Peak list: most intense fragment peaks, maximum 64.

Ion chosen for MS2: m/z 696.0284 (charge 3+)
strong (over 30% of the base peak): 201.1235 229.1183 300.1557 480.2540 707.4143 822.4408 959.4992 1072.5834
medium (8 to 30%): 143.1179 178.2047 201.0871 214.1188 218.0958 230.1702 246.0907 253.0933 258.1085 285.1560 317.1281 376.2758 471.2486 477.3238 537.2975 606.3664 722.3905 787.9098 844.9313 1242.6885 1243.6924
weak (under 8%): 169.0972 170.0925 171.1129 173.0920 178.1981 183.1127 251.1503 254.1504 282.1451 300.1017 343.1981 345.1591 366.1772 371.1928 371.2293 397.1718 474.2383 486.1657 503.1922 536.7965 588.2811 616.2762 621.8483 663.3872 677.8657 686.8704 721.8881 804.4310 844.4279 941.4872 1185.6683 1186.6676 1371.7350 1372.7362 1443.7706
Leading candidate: VEAVNMAEGIIHDTETK[+229.1629]
Match confidence: 0.99
Molecular formula: C86[13C]4H149N22[15N]O31S
Theoretical neutral mass: 2085.0615 Da
Mass error: +0.9 ppm
Bonds covered: 14 of 16
Observed mass: 2085.063 Da
Ion assignments: {"143.1179": "int AV-CO", "171.1129": "int AV", "173.0920": "int EA-CO", "201.0871": "int EA", "201.1235": "a2", "214.1188": "int VN", "218.0958": "int NM-CO", "229.1183": "b2", "230.1702": "whole tag", "246.0907": "int NM", "251.1503": "int IH", "253.0933": "int HD", "258.1085": "int AEG", "282.1451": "b3-H2O", "285.1560": "int AVN", "300.1557": "b3", "317.1281": "int NMA", "345.1591": "int VNM", "366.1772": "int IHD", "371.1928": "int AEGI", "376.2758": "y1", "471.2486": "y6-H2O^2+", "477.3238": "y2", "480.2540": "y6^2+", "536.7965": "y7^2+", "606.3664": "y3", "621.8483": "y9^2+", "707.4143": "y4", "721.8881": "y11^2+", "804.4310": "y5-H2O", "822.4408": "y5", "844.4279": "y13^2+", "941.4872": "y6-H2O", "959.4992": "y6", "1072.5834": "y7", "1185.6683": "y8", "1186.6676": "y8 iso1", "1242.6885": "y9", "1243.6924": "y9 iso1", "1371.7350": "y10", "1372.7362": "y10 iso1"}

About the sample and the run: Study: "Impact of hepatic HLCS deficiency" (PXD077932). The sample analysed here came from Mus musculus. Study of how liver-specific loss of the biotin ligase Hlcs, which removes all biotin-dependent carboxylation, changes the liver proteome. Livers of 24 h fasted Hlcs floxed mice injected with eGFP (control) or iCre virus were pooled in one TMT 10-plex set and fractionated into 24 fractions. Sample conditions: run type: fraction series; material: liver; genotype: Hlcs floxed; time: 24 h fasted; tmt mix: eGFP-injected control and iCre-injected Hlcs liver knockout; fraction: 12. The digest was prepared with trypsin. Spectra were recorded on Orbitrap Fusion Lumos using HCD fragmentation.